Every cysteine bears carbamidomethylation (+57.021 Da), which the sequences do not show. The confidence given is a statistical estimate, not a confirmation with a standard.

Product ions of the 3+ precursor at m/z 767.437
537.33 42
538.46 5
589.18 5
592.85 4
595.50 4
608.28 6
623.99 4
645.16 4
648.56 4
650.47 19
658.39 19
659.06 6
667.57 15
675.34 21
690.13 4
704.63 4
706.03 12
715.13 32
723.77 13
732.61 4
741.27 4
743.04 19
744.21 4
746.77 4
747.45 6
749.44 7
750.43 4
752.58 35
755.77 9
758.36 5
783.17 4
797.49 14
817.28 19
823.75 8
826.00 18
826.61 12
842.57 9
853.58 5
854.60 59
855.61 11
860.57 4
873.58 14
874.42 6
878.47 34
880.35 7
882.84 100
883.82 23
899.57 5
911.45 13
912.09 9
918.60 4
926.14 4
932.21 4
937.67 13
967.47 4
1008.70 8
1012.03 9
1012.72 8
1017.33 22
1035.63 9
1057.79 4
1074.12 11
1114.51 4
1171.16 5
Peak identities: 537.33 is y_5, 650.47 is y_6, 797.49 is y_7, 967.47 is y_9, 937.67 is y_18^2, 860.57 is b_8, 623.99 is b_12^2, 667.57 is b_13^2, 752.58 is b_15^2, 826.00 is b_16^2, 882.84 is b_17^2, 1017.33 is b_20^2, 1035.63 is y_20-H2O^2, 842.57 is b_8-H2O, 658.39 is b_13-H2O^2, 715.13 is b_14-H2O^2, 873.58 is b_17-H2O^2, 854.60 is y_8 or y_17^2, 538.46 is y_5 iso1
Proposed peptide: IVLTR[Label:13C(6)15N(4)]PAVEAGESLGFLPGDLK[Label:13C(6)15N(2)] (90%)
Molecular formula: C92[13C]12H172N20[15N]6O31
Monoisotopic mass: 2299.2907 Da
Source protein: PhoH-like protein (phoH, A0A0H3KCZ9)
Order not shown by the fragments: I1-T4, R5-V8, E9-E12, L14-G15, P18-D20, L21-K22

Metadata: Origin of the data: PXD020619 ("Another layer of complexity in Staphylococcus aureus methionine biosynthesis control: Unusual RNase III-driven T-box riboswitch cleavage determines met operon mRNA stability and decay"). In terms of species, the sample is from Staphylococcus aureus subsp. aureus str. Newman. Digestion: trypsin. The fragmentation method was CID. Fragment m/z values are accurate only to about 0.5.